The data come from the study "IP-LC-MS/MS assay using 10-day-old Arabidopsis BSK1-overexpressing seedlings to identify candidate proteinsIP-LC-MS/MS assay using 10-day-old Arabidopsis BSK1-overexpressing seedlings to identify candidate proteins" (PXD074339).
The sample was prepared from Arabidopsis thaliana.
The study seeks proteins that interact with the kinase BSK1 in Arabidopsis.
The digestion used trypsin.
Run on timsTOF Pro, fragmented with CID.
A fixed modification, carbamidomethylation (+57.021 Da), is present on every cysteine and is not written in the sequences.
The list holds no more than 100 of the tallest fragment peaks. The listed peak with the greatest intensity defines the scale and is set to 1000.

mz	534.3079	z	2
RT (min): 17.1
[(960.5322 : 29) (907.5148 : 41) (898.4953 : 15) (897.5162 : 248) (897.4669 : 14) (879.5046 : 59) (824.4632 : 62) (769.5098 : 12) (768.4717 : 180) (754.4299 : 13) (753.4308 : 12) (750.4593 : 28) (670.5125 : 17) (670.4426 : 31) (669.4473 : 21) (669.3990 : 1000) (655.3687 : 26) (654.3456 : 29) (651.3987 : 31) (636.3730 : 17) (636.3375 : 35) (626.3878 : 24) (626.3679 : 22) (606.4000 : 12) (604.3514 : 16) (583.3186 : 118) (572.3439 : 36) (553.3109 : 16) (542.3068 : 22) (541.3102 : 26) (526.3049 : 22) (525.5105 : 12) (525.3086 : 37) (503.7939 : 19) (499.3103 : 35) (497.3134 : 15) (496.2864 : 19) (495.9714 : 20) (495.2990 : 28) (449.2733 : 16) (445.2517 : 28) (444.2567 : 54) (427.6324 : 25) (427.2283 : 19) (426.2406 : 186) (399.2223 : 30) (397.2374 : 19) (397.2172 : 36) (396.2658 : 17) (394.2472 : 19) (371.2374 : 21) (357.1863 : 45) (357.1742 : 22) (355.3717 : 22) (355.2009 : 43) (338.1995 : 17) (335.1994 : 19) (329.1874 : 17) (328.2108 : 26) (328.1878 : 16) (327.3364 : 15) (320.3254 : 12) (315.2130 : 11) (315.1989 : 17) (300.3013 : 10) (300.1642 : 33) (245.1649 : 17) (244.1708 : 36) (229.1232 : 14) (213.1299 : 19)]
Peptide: AVEVPKEAPK (99%)
Chemical formula: C48H82N12O15 | Monoisotopic mass: 1066.6023 Da | Intensity explained: 65% | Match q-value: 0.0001 | Measured neutral mass: 1066.601 Da
Fragment matches:
- y2+, 244.1708
- y3+, 315.1989
- y4+, 444.2567
- y5+, 572.3439
- y6+, 669.3990
- y6++, 335.1994
- y7+, 768.4717
- y8+, 897.5162
- b4+, 399.2223
- b5+, 496.2864
- b7+, 753.4308
- b8+, 824.4632
- y4-H2O+, 426.2406
- y4-NH3+, 427.2283
- y6-H2O+, 651.3987
- y7-H2O+, 750.4593
- y8-H2O+, 879.5046
- p-H2O++, 525.3086
- internal VEV, 328.1878
- internal KEA, 329.1874
- internal PKE, 355.2009